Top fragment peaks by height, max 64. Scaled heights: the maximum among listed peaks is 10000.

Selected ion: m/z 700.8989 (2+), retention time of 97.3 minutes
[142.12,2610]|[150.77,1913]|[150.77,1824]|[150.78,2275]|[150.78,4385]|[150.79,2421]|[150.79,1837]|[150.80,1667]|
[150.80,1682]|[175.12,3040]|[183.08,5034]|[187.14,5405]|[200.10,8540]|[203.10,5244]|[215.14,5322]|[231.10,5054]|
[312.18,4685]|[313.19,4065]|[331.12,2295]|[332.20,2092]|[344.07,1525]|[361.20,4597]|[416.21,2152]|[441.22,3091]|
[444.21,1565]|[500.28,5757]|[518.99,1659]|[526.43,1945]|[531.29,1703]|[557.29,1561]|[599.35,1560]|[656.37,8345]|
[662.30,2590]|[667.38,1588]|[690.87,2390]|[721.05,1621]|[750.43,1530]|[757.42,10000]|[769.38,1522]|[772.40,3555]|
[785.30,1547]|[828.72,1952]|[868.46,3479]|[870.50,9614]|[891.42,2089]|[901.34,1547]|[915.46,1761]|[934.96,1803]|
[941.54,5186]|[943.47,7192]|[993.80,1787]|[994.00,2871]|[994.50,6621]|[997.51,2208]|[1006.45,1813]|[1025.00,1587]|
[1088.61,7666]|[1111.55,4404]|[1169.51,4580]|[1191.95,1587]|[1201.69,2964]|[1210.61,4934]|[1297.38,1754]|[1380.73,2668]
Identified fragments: 175.12 is y1 +R; 500.28 is y4 +PVE; 599.35 is y5 +V; 656.37 is y6 +G; 757.42 is y7 +T; 870.50 is y8 +L; 941.54 is y9 +A; 1088.61 is y10 +F; 1201.69 is y11 +I; 200.10 is b2 +AQ; 313.19 is b3 +I; 531.29 is b5 +FA; 183.08 is b2-NH3; 332.20 is IFA internal
Hits: {"AQIFALTGVPVER": "99%"}
Modifications: none; Formula: C64H105N17O18; Precursor mass error: +0.6 ppm; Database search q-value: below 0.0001; From protein: Ubiquitin carboxyl-terminal hydrolase (CHLRE_17g726050v5, A0A2K3CQM1); Precursor neutral mass: 1399.783 Da

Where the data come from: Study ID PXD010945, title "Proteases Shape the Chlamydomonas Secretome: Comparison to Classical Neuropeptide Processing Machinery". The sample comes from Chlamydomonas reinhardtii. Recorded for this sample: material: soluble secretome of mating gametes; extract: SDS-PAGE gel slice, tryptic digest. The proteins were cleaved with trypsin. What were the spectra measured on? Orbitrap Fusion.